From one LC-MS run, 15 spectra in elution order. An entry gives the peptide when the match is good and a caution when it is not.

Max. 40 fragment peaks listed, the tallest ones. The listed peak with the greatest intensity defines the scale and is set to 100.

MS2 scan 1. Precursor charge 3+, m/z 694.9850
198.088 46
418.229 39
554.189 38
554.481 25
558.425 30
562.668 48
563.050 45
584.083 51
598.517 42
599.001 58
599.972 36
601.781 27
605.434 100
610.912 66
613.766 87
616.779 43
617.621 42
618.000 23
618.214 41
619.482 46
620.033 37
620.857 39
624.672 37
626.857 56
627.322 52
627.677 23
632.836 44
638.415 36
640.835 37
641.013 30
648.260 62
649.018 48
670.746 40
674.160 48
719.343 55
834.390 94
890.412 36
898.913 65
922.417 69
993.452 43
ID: AGSAETESATK[Carbamidomethyl]ASTDNSPSSK
Assignment confidence: 0.35
Alternative assignments: anything else [0.65]
Peak annotations: [(198.088, "b3-H2O"), (418.229, "y4"), (719.343, "y14^2+"), (834.390, "y16^2+"), (890.412, "y17-NH3^2+"), (898.913, "y17^2+"), (922.417, "y9"), (993.452, "y10")]

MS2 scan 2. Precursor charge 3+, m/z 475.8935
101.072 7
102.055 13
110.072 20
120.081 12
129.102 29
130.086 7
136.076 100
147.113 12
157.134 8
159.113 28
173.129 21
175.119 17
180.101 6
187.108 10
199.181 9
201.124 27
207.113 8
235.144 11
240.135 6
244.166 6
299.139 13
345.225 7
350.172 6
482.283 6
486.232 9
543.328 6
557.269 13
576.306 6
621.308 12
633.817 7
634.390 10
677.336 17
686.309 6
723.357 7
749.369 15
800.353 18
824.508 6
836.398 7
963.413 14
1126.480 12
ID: ISVYYNEASS[Formyl]HK
Assignment confidence: 0.45
Alternative assignments: ISVYYNEAS[Formyl]SHK [0.45]
Peak annotations for the leading candidate: [(102.055, "immonium E"), (110.072, "immonium H"), (129.102, "y1-H2O"), (130.086, "y1-NH3"), (136.076, "immonium Y"), (147.113, "y1"), (159.113, "int(SV-CO)"), (173.129, "a2"), (187.108, "int(SV)"), (201.124, "b2"), (350.172, "int(SVY)"), (486.232, "y4"), (557.269, "y5"), (686.309, "y6"), (800.353, "y7"), (963.413, "y8"), (1126.480, "y9")]

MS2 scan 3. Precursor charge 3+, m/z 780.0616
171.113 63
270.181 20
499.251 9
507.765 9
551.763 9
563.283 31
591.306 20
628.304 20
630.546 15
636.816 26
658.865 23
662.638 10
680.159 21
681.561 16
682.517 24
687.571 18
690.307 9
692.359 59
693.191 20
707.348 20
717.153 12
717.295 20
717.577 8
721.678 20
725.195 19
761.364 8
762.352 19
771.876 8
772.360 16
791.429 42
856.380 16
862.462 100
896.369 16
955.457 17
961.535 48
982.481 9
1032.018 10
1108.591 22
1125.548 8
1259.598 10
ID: GVHSGKM[Oxidation]DENRFVAVTSTNAAK via the M+3 peak
Assignment confidence: 0.90
Alternative assignments: none close
Peak annotations: [(270.181, "int(VAV)"), (591.306, "y6"), (692.359, "y7"), (791.429, "y8"), (862.462, "y9"), (961.535, "y10"), (1108.591, "y11")]

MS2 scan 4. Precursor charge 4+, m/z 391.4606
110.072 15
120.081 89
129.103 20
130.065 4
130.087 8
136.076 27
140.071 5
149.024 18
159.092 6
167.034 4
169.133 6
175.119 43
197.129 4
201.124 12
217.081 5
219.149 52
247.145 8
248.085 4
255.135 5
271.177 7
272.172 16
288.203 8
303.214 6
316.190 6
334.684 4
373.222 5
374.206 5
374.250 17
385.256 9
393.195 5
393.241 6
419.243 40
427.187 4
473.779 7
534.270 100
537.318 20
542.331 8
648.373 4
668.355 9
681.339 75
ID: [Delta:H(2)C(2)]-LDHKFDLMYAKR
Assignment confidence: 0.75
Alternative assignments: anything else [0.25]
Peak annotations: [(110.072, "immonium H"), (120.081, "immonium F"), (136.076, "immonium Y"), (175.119, "y1"), (255.135, "b2"), (303.214, "y2"), (334.684, "y5^2+"), (374.250, "y3"), (537.318, "y4"), (668.355, "y5")]

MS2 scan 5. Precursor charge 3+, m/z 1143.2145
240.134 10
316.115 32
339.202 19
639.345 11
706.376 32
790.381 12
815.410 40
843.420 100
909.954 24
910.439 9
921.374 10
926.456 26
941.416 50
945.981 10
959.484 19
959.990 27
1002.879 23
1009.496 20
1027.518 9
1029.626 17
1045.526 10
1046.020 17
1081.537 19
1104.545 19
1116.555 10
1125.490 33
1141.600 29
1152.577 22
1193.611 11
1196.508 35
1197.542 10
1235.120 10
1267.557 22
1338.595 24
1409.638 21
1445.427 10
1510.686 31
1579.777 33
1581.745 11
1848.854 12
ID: AEDAPAKEEPKQADVPAAVTAAAATT[Phospho]PAAEDAAAK
Assignment confidence: 0.85
Alternative assignments: anything else [0.15]
Peak annotations: [(240.134, "int(APA)"), (316.115, "b3"), (339.202, "int(VPAA)"), (639.345, "int(PKQADV)"), (790.381, "b15^2+"), (843.420, "y9"), (909.954, "b18^2+"), (926.456, "y10-H3PO4"), (941.416, "b9"), (959.484, "b19^2+"), (959.990, "b19^2+ M+1"), (1027.518, "y11-H3PO4"), (1045.526, "b21^2+"), (1046.020, "b21^2+ M+1"), (1116.555, "b23^2+"), (1125.490, "y11"), (1193.611, "b25-H2O^2+"), (1196.508, "y12"), (1235.120, "y26-H2O^2+"), (1267.557, "y13"), (1338.595, "y14"), (1409.638, "y15"), (1510.686, "y16"), (1579.777, "b15"), (1848.854, "y20")]

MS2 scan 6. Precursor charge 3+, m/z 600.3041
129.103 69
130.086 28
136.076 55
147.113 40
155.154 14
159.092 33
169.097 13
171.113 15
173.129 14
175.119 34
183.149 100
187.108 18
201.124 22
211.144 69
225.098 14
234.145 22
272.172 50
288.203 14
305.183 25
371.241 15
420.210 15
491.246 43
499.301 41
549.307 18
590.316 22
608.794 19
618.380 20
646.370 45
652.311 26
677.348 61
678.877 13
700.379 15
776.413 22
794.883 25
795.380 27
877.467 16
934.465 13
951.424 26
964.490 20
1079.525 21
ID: [Delta:H(2)C(2)]-LAWVSHDSTVSVADASK
Assignment confidence: 0.85
Alternative assignments: anything else [0.15]
Peak annotations: [(129.103, "y1-H2O"), (130.086, "y1-NH3"), (147.113, "y1"), (159.092, "immonium W"), (169.097, "int(VS-H2O)"), (171.113, "int(VA)"), (173.129, "int(TV-CO)"), (183.149, "a2"), (187.108, "int(VS)"), (201.124, "int(TV)"), (211.144, "b2"), (225.098, "int(SH)"), (234.145, "y2"), (305.183, "y3"), (420.210, "y4"), (491.246, "y5"), (590.316, "y6"), (608.794, "y12^2+"), (652.311, "y13^2+"), (677.348, "y7"), (776.413, "y8"), (794.883, "y15^2+"), (795.380, "y15^2+ M+1"), (877.467, "y9"), (964.490, "y10"), (1079.525, "y11")]

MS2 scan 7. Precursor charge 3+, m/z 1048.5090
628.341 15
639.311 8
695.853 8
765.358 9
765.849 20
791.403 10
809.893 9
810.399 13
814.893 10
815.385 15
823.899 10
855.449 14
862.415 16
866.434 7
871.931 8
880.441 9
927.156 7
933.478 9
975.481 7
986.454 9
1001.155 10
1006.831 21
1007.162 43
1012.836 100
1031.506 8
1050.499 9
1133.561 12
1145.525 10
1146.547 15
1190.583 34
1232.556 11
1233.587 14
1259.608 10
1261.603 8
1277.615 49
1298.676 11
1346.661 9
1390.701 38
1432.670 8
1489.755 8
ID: AGFSSTSYRRTFGPPPSLSPGAFSYSSSSR via the M+2 peak
Assignment confidence: 0.60
Alternative assignments: anything else [0.40]
Peak annotations: [(765.358, "y15^2+"), (862.415, "y17^2+"), (1145.525, "y11"), (1232.556, "y12"), (1346.661, "y25^2+"), (1432.670, "y14")]

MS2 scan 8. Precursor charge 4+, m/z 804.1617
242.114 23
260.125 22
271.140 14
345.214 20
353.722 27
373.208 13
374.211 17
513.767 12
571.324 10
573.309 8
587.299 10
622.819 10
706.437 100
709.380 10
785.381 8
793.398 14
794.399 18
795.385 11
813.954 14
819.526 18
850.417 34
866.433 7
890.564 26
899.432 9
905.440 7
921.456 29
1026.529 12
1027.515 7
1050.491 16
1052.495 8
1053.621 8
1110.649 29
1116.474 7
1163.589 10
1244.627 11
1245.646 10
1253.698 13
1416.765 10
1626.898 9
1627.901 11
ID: TTGIVM[Oxidation]DSGDGVTHTVPIYE[Methyl]GYALPHAILR
Assignment confidence: 0.40
Alternative assignments: anything else [0.60]
Peak annotations: [(242.114, "b3-H2O"), (260.125, "b3"), (345.214, "a4"), (353.722, "y6^2+"), (373.208, "b4"), (706.437, "y6"), (813.954, "y14^2+"), (819.526, "y7"), (890.564, "y8"), (899.432, "b18^2+"), (1052.495, "b20^2+"), (1053.621, "y9"), (1110.649, "y10"), (1253.698, "y11"), (1416.765, "y12"), (1626.898, "y14"), (1627.901, "y14 M+1")]

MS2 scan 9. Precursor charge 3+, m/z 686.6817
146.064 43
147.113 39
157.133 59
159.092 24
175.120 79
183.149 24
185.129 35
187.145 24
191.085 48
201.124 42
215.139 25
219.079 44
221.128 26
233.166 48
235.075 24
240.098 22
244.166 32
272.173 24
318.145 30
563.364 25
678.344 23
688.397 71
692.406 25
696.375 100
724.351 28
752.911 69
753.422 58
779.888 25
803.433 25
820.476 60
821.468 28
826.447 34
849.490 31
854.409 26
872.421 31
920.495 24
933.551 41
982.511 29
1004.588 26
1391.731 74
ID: M[Oxidation]SATFIGN[Deamidated]NTAIQELFKR
Assignment confidence: 0.65
Alternative assignments: M[Oxidation]SATFIGNN[Deamidated]TAIQELFKR [0.35]
Peak annotations for the leading candidate: [(175.120, "y1"), (235.075, "b2"), (563.364, "y4"), (692.406, "y5"), (696.375, "y12^2+"), (752.911, "y13^2+"), (803.433, "y6-NH3"), (820.476, "y6"), (826.447, "y14^2+"), (933.551, "y7"), (1004.588, "y8"), (1391.731, "y12")]

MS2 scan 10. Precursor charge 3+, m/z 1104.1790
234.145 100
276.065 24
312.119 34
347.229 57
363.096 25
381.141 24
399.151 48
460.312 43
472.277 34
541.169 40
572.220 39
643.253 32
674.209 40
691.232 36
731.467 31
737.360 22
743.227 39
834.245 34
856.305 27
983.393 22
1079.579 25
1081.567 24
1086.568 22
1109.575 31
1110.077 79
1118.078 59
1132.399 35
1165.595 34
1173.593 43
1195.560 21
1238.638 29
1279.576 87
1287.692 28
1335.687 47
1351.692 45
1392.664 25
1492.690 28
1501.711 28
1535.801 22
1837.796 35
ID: EAESC[Carbamidomethyl]DC[Carbamidomethyl]LQ[Ammonia-loss]GFQLTHSLGGGTGSGM[Oxidation]GTLLISK
Assignment confidence: 0.15
Alternative assignments: EAESC[Carbamidomethyl]DC[Carbamidomethyl]LQ[Ammonia-loss]GFQLTHSLGGGTGSGM[Oxidation]GTLLLSK [0.15]; EAESC[Carbamidomethyl]DC[Carbamidomethyl]LQGFQ[Ammonia-loss]LTHSLGGGTGSGM[Oxidation]GTLLISK [0.10]; anything else [0.60]
Peak annotations for the leading candidate: [(234.145, "y2"), (312.119, "b3-H2O"), (347.229, "y3"), (363.096, "int(SC[Carbamidomethyl]D)"), (399.151, "b4-H2O"), (460.312, "y4"), (674.209, "b6-H2O"), (731.467, "y7"), (834.245, "b7-H2O"), (1079.579, "y11"), (1118.078, "y23^2+"), (1173.593, "y24^2+"), (1287.692, "y15-CH4SO"), (1351.692, "y15")]

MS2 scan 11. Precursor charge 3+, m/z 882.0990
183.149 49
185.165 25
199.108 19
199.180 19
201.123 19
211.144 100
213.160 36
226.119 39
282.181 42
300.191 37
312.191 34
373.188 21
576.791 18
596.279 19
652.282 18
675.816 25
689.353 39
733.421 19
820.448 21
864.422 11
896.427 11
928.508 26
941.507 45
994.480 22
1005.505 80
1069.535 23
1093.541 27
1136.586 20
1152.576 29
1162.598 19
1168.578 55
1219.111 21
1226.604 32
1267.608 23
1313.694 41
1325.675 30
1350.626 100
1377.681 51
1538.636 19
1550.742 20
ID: GHN[Deamidated]GWVTQIATTPQFPDM[Oxidation]ILSASR
Assignment confidence: 0.60
Alternative assignments: anything else [0.40]
Peak annotations: [(373.188, "int(PQF)"), (576.791, "y10^2+"), (652.282, "b6"), (689.353, "y12^2+"), (941.507, "y9-CH4SO"), (994.480, "b9"), (1005.505, "y9"), (1152.576, "y10"), (1226.604, "b23-H2O^2+"), (1267.608, "b12"), (1313.694, "y12-CH4SO"), (1377.681, "y12")]

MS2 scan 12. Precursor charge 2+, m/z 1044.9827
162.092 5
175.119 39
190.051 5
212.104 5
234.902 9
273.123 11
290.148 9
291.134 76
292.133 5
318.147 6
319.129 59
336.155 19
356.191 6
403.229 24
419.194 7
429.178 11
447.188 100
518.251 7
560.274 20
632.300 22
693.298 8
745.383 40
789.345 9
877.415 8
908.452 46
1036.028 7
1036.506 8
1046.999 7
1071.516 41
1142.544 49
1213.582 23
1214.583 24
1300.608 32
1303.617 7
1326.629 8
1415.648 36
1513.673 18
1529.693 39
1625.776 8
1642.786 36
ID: [Delta:H(2)C(2)]-EYQLNDSAAYYLNDLDR
Assignment confidence: 0.90
Alternative assignments: none close
Peak annotations: [(175.119, "y1"), (273.123, "y2-NH3"), (290.148, "y2"), (291.134, "a2"), (319.129, "b2"), (356.191, "int(QLN)"), (403.229, "y3"), (419.194, "a3"), (429.178, "b3-H2O"), (447.188, "b3"), (518.251, "y4"), (560.274, "b4"), (632.300, "y5"), (745.383, "y6"), (789.345, "b6"), (877.415, "y15-NH3^2+"), (908.452, "y7"), (1071.516, "y8"), (1142.544, "y9"), (1213.582, "y10"), (1214.583, "y10 M+1"), (1300.608, "y11"), (1415.648, "y12"), (1529.693, "y13"), (1625.776, "y14-NH3"), (1642.786, "y14")]

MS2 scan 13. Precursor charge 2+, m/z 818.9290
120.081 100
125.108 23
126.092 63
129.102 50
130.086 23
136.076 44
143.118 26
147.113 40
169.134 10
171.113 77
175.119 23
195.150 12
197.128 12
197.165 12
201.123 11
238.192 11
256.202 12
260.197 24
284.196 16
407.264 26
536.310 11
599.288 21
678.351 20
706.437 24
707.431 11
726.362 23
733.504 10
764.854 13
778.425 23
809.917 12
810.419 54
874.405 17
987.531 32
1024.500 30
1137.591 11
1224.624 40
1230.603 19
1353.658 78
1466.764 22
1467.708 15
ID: [Acetyl]-KIESLMDEIEFLK
Assignment confidence: 0.90
Alternative assignments: none close
Peak annotations: [(120.081, "immonium F"), (129.102, "y1-H2O"), (130.086, "y1-NH3"), (143.118, "a1"), (147.113, "y1"), (171.113, "b1"), (201.123, "int(SL)"), (256.202, "a2"), (260.197, "y2"), (284.196, "b2"), (407.264, "y3"), (536.310, "y4"), (778.425, "y6"), (809.917, "p-H2O^2+"), (810.419, "p-NH3^2+"), (1024.500, "y8"), (1137.591, "y9"), (1224.624, "y10"), (1230.603, "b10"), (1353.658, "y11"), (1466.764, "y12")]

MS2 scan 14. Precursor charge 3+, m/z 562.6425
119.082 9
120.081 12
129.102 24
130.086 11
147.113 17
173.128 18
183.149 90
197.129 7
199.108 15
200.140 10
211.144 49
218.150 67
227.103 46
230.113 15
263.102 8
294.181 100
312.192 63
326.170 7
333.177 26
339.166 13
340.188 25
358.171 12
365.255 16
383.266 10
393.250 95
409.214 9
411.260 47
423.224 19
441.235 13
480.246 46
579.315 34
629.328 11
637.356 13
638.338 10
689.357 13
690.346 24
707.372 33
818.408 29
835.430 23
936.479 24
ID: [Delta:H(2)C(2)]-ALTVPELTQQVFDAK
Assignment confidence: 0.90
Alternative assignments: none close
Peak annotations: [(120.081, "immonium F"), (129.102, "y1-H2O"), (130.086, "y1-NH3"), (147.113, "y1"), (183.149, "a2"), (197.129, "int(VP)"), (199.108, "int(PE-CO)"), (200.140, "y2-H2O"), (211.144, "b2"), (218.150, "y2"), (227.103, "int(PE)"), (230.113, "int(TQ)"), (263.102, "int(FD)"), (294.181, "b3-H2O"), (312.192, "b3"), (326.170, "int(VPE)"), (333.177, "y3"), (340.188, "int(PEL)"), (358.171, "int(TQQ)"), (383.266, "a4"), (393.250, "b4-H2O"), (409.214, "y7-H2O^2+"), (411.260, "b4"), (441.235, "int(PELT)"), (480.246, "y4"), (579.315, "y5"), (629.328, "y11-H2O^2+"), (637.356, "b6"), (638.338, "y11^2+"), (689.357, "y6-H2O"), (690.346, "y6-NH3"), (707.372, "y6"), (818.408, "y7-NH3"), (835.430, "y7"), (936.479, "y8")]

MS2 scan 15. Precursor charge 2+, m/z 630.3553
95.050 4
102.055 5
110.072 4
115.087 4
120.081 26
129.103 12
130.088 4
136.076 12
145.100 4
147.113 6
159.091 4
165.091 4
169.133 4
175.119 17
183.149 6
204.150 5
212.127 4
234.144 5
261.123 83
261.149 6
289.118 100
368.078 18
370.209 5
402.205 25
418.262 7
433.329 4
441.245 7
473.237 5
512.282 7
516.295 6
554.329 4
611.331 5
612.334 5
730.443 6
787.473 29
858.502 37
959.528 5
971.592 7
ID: [Delta:H(2)C(2)]-DFLAGGIAAAISK
Assignment confidence: 0.85
Alternative assignments: anything else [0.15]
Peak annotations: [(120.081, "immonium F"), (129.103, "y1-H2O"), (130.088, "y1-NH3"), (147.113, "y1"), (234.144, "y2"), (261.123, "a2"), (289.118, "b2"), (402.205, "b3"), (418.262, "y4"), (473.237, "b4"), (730.443, "y8"), (787.473, "y9"), (858.502, "y10"), (971.592, "y11")]

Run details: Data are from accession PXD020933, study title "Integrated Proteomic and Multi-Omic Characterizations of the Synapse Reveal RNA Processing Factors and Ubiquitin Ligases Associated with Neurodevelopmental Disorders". The study's record names Homo sapiens and Mus musculus. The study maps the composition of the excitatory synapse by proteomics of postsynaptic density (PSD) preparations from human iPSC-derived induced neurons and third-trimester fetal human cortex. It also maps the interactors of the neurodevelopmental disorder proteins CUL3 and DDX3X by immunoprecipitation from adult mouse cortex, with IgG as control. Sample conditions: strain: hiPSC-derived induced neurons; material: induced neurons; time: 3 weeks; extract: postsynaptic density fraction. Digestion was done with trypsin. MS2 spectra: HCD, acquired on Q Exactive.